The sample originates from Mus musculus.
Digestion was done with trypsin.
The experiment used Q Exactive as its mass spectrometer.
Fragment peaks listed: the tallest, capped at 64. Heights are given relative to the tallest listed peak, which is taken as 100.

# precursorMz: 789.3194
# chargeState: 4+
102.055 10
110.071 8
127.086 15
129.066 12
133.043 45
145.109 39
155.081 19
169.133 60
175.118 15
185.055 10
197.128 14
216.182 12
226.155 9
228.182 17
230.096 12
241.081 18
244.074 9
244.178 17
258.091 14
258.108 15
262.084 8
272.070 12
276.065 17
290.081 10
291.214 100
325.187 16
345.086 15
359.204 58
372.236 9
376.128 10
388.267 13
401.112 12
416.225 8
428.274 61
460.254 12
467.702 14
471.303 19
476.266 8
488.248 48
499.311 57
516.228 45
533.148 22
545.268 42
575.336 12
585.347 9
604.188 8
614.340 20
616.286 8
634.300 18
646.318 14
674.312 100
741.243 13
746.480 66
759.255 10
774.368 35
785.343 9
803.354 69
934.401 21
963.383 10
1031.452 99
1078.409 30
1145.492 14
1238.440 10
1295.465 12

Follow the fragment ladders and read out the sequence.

Taking the precursor at m/z 789.3194 with its charge of 4+, we get a neutral mass of 3153.248 Da.

We read the y series from the C-terminus, starting from water plus a proton (19.018):
y1 291.214: +272.196 = K(+144.10)
y2 428.274: +137.060 = H
y3 499.311: +71.037 = A
y4 614.340: +115.029 = D
y5 774.368: +160.028 = C(+57.02)
y6 934.401: +160.033 = C(+57.02)
y7 1031.452: +97.051 = P
y8 1145.492: +114.040 = N
MH+ - last y ion: 2008.76 = a gap, not read here

With a proton (1.007) as the starting point, the b ladder from the N-terminus reads:
b1 244.178: +243.171 = V with the terminal +144.10
b2 359.204: +115.026 = D
b3 488.248: +129.044 = E
b4 545.268: +57.020 = G
b5 674.312: +129.044 = E
b6 803.354: +129.042 = E
b7 963.383: +160.029 = C(+57.02)
b8 1078.409: +115.026 = D
b9 1238.440: +160.031 = C(+57.02)
b10 1295.465: +57.025 = G

Given the precursor mass, the b ion at 1295.465 and the y ion at 1145.492 break bonds that are 714.31 apart: a gap, not read here

The steps fix (itraq4)-VDEGEEC(cam)DC(cam)G(714.31 Da)NPC(cam)C(cam)DAHK(itraq4), where a mass stands for residues that they leave open.

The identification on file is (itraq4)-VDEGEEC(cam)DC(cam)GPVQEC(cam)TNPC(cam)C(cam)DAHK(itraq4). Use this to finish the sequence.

714.31 = PVQEC(cam)T (calculated 714.301)
The whole peptide comes to 3153.245 Da, against 3153.248 measured.

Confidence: 99%
Peak identities:
291.214,y1 +K(itraq4)
428.274,y2 +H
499.311,y3 +A
614.340,y4 +D
774.368,y5 +C(cam)
934.401,y6 +C(cam)
467.702,y6 2+
1031.452,y7 +P
516.228,y7 2+
1145.492,y8 +N
244.178,b1 +(itraq4)-V
359.204,b2 +D
488.248,b3 +E
545.268,b4 +G
674.312,b5 +E
803.354,b6 +E
963.383,b7 +C(cam)
1078.409,b8 +D
1238.440,b9 +C(cam)
1295.465,b10 +G
785.343,b6-H2O
216.182,a1
460.254,a3
646.318,a5
127.086,GP-CO internal
155.081,GP internal
169.133,PV-CO internal
197.128,PV internal
230.096,PC(cam)-CO internal
244.074,C(cam)T-H2O internal
258.091,PC(cam) internal
258.108,QE internal
262.084,C(cam)T internal
272.070,EC(cam)-H2O internal
276.065,C(cam)D internal
290.081,EC(cam) internal
325.187,PVQ internal
376.128,C(cam)TN internal
533.148,PC(cam)C(cam)D internal
604.188,PC(cam)C(cam)DA internal
741.243,PC(cam)C(cam)DAH internal
102.055,immonium E
110.071,immonium H
133.043,immonium C(cam)
145.109,whole tag